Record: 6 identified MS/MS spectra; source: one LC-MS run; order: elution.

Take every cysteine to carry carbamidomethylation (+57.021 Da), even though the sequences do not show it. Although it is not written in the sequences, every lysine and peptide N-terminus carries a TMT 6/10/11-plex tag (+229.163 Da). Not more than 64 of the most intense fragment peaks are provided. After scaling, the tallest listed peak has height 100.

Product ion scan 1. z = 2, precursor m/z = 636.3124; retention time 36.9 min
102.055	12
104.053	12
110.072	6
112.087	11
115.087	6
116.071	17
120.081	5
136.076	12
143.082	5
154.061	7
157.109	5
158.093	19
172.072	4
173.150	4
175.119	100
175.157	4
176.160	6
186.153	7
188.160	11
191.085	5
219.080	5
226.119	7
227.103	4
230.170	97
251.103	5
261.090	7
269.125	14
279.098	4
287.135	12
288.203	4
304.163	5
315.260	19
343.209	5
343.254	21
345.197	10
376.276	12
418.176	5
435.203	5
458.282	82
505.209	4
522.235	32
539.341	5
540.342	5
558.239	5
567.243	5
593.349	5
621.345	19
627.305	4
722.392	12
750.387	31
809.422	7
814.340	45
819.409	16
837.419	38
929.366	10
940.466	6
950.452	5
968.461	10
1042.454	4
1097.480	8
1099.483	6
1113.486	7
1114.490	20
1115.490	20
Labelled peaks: 175.119 y1 +R, 304.163 y2 +E, 435.203 y3 +M, 522.235 y4 +S, 814.340 y6 +YE, 929.366 y7 +D, 343.254 b1 +L, 458.282 b2 +D, 621.345 b3 +Y, 750.387 b4 +E, 837.419 b5 +S, 968.461 b6 +M, 157.109 y1-H2O, 158.093 y1-NH3, 287.135 y2-NH3, 418.176 y3-NH3, 505.209 y4-NH3, 819.409 b5-H2O, 950.452 b6-H2O, 315.260 a1, 593.349 a3, 722.392 a4, 809.422 a5, 940.466 a6, 627.305 precursor-H2O²⁺, 191.085 int(SM-CO), 219.080 int(SM), 251.103 int(DY-CO), 261.090 int(ME), 279.098 int(DY), 102.055 immonium E, 104.053 immonium M, 112.087 immonium R-NH3, 136.076 immonium Y, 230.170 whole tag
Best candidate: LDYESMER - confident, 99%
Monoisotopic mass: 1270.6066 Da; Backbone bonds with an ion: 7 of 7; Organism: Mus musculus; Observed mass: 1270.610 Da; Order taken from the database: none

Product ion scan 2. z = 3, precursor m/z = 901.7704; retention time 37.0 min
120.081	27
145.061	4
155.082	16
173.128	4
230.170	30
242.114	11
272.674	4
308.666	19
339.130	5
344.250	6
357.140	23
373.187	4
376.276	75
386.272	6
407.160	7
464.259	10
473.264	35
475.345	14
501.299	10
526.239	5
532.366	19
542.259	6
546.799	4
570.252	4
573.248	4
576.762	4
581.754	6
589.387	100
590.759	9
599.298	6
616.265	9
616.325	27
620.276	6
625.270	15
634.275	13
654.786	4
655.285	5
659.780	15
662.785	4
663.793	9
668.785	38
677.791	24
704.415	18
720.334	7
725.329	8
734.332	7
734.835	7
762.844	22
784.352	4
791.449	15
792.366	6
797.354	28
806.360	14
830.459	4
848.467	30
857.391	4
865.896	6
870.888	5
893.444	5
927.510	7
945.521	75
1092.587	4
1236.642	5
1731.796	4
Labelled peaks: 376.276 y1 +K, 475.345 y2 +V, 532.366 y3 +G, 589.387 y4 +G, 704.415 y5 +D, 791.449 y6 +S, 848.467 y7 +G, 945.521 y8 +P, 473.264 y8²⁺, 1092.587 y9 +F, 546.799 y9²⁺, 1236.642 y11 +GS, 386.272 b1 +R, 501.299 b2 +D, 616.325 b3 +D, 308.666 b3²⁺, 373.187 b4²⁺ +E, 590.759 b8²⁺, 634.275 b9²⁺ +S, 677.791 b10²⁺ +S, 734.332 b11²⁺ +L, 762.844 b12²⁺ +G, 806.360 b13²⁺ +S, 830.459 y7-H2O, 927.510 y8-H2O, 464.259 y8-H2O²⁺, 599.298 b3-NH3, 581.754 b8-H2O²⁺, 625.270 b9-H2O²⁺, 668.785 b10-H2O²⁺, 725.329 b11-H2O²⁺, 797.354 b13-H2O²⁺, 870.888 b14-H2O²⁺, 145.061 int(GS), 155.082 int(PG), 242.114 int(PGS), 357.140 int(PGSD), 120.081 immonium F, 230.170 whole tag, 734.835 b11²⁺ isotope
Best candidate: RDDECSSTSSLGSFPGSDGGVK - confident, 99%
Monoisotopic mass: 2702.2859 Da; Backbone bonds with an ion: 18 of 21; Organism: Mus musculus; Observed mass: 2702.289 Da; Order taken from the database: C5-T8

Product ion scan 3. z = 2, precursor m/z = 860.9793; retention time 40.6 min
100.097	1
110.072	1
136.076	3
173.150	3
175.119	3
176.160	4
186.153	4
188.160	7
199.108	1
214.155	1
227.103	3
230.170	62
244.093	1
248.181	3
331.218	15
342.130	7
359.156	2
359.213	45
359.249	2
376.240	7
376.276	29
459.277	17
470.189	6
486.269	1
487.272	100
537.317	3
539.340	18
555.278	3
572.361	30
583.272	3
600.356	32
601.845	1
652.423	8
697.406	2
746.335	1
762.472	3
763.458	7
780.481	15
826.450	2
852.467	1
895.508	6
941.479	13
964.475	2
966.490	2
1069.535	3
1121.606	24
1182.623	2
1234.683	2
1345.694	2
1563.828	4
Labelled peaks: 376.276 y1 +K, 539.340 y2 +Y, 652.423 y3 +L, 780.481 y4 +Q, 895.508 y5 +D, 1121.606 y7 +PE, 1234.683 y8 +I, 359.213 b1 +E, 487.272 b2 +Q, 600.356 b3 +I, 697.406 b4 +P, 826.450 b5 +E, 941.479 b6 +D, 1069.535 b7 +Q, 1182.623 b8 +L, 1345.694 b9 +Y, 359.249 y1-NH3, 762.472 y4-H2O, 763.458 y4-NH3, 331.218 a1, 459.277 a2, 572.361 a3, 852.467 precursor-NH3²⁺, 199.108 int(PE-CO), 227.103 int(PE), 244.093 int(DQ), 342.130 int(PED), 470.189 int(PEDQ), 583.272 int(PEDQL), 746.335 int(PEDQLY), 136.076 immonium Y, 230.170 whole tag
Best candidate: EQIPEDQLYK - confident, 99%
Monoisotopic mass: 1719.9449 Da; Backbone bonds with an ion: 9 of 9; Organism: Mus musculus; Observed mass: 1719.944 Da; Order taken from the database: none

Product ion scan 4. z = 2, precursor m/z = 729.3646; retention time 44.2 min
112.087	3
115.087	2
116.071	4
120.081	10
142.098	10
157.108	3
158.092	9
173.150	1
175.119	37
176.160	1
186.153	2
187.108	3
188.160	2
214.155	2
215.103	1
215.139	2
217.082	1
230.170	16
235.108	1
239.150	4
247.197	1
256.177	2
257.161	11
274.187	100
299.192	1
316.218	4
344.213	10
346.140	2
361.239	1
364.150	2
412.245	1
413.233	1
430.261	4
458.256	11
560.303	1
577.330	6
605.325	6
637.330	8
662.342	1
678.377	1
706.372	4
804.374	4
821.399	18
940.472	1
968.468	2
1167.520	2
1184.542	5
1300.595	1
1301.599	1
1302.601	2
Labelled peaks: 175.119 y1 +R, 274.187 y2 +V, 637.330 y5 +FTD, 344.213 b1 +N, 458.256 b2 +N, 605.325 b3 +F, 706.372 b4 +T, 821.399 b5 +D, 968.468 b6 +F, 1184.542 b8 +TD, 157.108 y1-H2O, 158.092 y1-NH3, 256.177 y2-H2O, 257.161 y2-NH3, 804.374 b5-NH3, 1167.520 b8-NH3, 316.218 a1, 430.261 a2, 577.330 a3, 678.377 a4, 940.472 a6, 187.108 int(DV-CO), 215.103 int(DV), 217.082 int(TD), 346.140 int(FTD-H2O), 364.150 int(FTD), 112.087 immonium R-NH3, 120.081 immonium F, 230.170 whole tag
Best candidate: NNFTDFTDVR - confident, 99%
Monoisotopic mass: 1456.7149 Da; Backbone bonds with an ion: 8 of 9; Organism: Mus musculus; Observed mass: 1456.715 Da; Order taken from the database: T7-D8

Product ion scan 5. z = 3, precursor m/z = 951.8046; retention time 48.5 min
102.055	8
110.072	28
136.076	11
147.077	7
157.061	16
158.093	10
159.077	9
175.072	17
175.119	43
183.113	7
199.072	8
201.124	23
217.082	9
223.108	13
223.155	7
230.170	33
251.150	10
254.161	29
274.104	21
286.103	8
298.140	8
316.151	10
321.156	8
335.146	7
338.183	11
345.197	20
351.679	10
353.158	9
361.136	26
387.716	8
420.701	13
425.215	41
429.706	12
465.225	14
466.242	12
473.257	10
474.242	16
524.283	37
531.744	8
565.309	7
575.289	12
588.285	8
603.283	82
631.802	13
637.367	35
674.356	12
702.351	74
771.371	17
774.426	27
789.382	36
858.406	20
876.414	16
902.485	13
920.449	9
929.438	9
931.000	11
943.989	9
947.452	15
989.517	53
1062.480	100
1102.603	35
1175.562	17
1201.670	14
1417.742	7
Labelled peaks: 175.119 y1 +R, 338.183 y2 +Y, 425.215 y3 +S, 524.283 y4 +V, 637.367 y5 +L, 774.426 y6 +H, 387.716 y6²⁺, 902.485 y7 +Q, 989.517 y8 +S, 1102.603 y9 +I, 1201.670 y10 +V, 1417.742 y12 +SE, 345.197 b1 +D, 474.242 b2 +E, 603.283 b3 +E, 702.351 b4 +V, 789.382 b5 +S, 876.414 b6 +S, 947.452 b7 +A, 1062.480 b8 +D, 1175.562 b9 +I, 158.093 y1-NH3, 321.156 y2-NH3, 771.371 b5-H2O, 858.406 b6-H2O, 929.438 b7-H2O, 575.289 a3, 674.356 a4, 147.077 int(SS-CO), 157.061 int(SS-H2O), 159.077 int(SA), 175.072 int(SS), 183.113 int(IS-H2O), 199.072 int(SE-H2O), 201.124 int(IS), 217.082 int(SE), 223.155 int(HL-CO), 251.150 int(HL), 274.104 int(SAD), 298.140 int(EVS-H2O), 316.151 int(EVS), 335.146 int(SQH-H2O), 353.158 int(SQH), 361.136 int(SSAD), 466.242 int(ISQH), 102.055 immonium E, 110.072 immonium H, 136.076 immonium Y, 230.170 whole tag
Best candidate: DEEVSSADISSSSEVISQHLVSYR - confident, 99%
Monoisotopic mass: 2852.3879 Da; Backbone bonds with an ion: 20 of 23; Organism: Mus musculus; Observed mass: 2852.392 Da; Order taken from the database: S13-E14

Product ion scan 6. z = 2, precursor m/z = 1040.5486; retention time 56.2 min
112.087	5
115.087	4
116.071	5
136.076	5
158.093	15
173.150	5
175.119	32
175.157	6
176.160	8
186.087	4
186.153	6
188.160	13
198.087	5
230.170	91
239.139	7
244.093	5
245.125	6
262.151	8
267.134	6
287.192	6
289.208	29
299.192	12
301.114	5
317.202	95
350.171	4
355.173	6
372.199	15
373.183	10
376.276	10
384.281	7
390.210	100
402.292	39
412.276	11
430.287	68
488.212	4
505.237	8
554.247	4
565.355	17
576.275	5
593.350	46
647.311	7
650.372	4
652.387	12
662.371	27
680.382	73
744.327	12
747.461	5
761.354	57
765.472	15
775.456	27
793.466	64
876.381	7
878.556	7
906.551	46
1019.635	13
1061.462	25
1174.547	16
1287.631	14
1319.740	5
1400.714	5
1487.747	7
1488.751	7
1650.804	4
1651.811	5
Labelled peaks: 175.119 y1 +R, 262.151 y2 +S, 390.210 y3 +Q, 505.237 y4 +D, 576.275 y5 +A, 647.311 y6 +A, 761.354 y7 +N, 876.381 y8 +D, 1061.462 y10 +GQ, 1174.547 y11 +L, 1287.631 y12 +I, 1400.714 y13 +L, 1487.747 y14 +S, 1650.804 y15 +Y, 317.202 b1 +S, 430.287 b2 +I, 593.350 b3 +Y, 680.382 b4 +S, 793.466 b5 +L, 906.551 b6 +I, 1019.635 b7 +L, 1319.740 b10 +GQD, 158.093 y1-NH3, 245.125 y2-NH3, 372.199 y3-H2O, 373.183 y3-NH3, 488.212 y4-NH3, 744.327 y7-NH3, 412.276 b2-H2O, 662.371 b4-H2O, 775.456 b5-H2O, 289.208 a1, 402.292 a2, 565.355 a3, 652.387 a4, 765.472 a5, 878.556 a6, 186.087 int(GQ), 244.093 int(QD), 301.114 int(GQD), 112.087 immonium R-NH3, 136.076 immonium Y, 230.170 whole tag, 1488.751 y14 isotope, 1651.811 y15 isotope
Best candidate: SIYSLILGQDNAADQSR - confident, 99%
Monoisotopic mass: 2079.0799 Da; Backbone bonds with an ion: 15 of 16; Organism: Mus musculus; Observed mass: 2079.083 Da; Order taken from the database: G8-Q9

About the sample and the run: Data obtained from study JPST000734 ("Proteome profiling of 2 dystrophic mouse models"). The sample comes from Mus musculus. The sample: strain: C57BL/6 background; material: tibialis anterior muscle; health: mixed: healthy and Duchenne muscular dystrophy models; multiplexed genotypes: wild type, mdx, mdx52 (3 mice each); fraction: IEF fraction 24. Enzyme: trypsin. Note that the data were acquired on Q Exactive with HCD fragmentation.